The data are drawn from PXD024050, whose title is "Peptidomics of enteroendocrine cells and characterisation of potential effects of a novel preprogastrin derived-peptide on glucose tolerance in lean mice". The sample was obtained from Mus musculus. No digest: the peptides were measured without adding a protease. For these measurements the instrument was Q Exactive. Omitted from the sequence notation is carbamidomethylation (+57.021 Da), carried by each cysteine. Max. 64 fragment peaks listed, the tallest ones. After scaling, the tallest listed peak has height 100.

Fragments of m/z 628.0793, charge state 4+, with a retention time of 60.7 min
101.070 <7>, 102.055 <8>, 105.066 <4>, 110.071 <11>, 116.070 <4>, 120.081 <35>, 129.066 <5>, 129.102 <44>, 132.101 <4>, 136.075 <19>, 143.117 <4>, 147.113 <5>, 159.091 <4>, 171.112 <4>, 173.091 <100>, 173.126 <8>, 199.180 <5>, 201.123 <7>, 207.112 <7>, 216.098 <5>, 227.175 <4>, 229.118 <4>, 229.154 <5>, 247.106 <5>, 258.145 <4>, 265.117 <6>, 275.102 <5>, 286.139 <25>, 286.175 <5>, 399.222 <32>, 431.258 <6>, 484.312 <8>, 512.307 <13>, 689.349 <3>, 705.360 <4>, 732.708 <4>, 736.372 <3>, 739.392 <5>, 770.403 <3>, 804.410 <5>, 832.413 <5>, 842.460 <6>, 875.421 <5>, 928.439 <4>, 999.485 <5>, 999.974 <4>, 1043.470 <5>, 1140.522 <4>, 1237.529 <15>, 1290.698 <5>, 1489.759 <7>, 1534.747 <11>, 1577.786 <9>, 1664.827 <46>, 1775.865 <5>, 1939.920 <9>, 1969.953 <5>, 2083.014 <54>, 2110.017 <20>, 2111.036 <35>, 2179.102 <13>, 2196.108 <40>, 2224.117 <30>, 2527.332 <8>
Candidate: ISKEEAMRWFQQKYDGIILPG
Estimated confidence: 90%
Modifications: none; Precursor mass error: +1.8 ppm; Intensity explained: 42%; Protein: Large ribosomal subunit protein uL5 (Rpl11, Q9CXW4); Taxon: Mus musculus; Precursor neutral mass: 2508.288 Da; Stretches of unproven order: I1-S2, K3-Q12, K13-G16, P20-G21
Annotated peaks: 173.091: y2, 286.175: y3, 770.403: y19^3+, 201.123: b2, 1534.747: b12, 999.485: b16^2+, 2111.036: b17, 2224.117: b18, 173.126: a2, 286.139: DGI internal, 399.222: DGII internal, 101.070: immonium Q, 102.055: immonium E, 120.081: immonium F, 136.075: immonium Y, 159.091: immonium W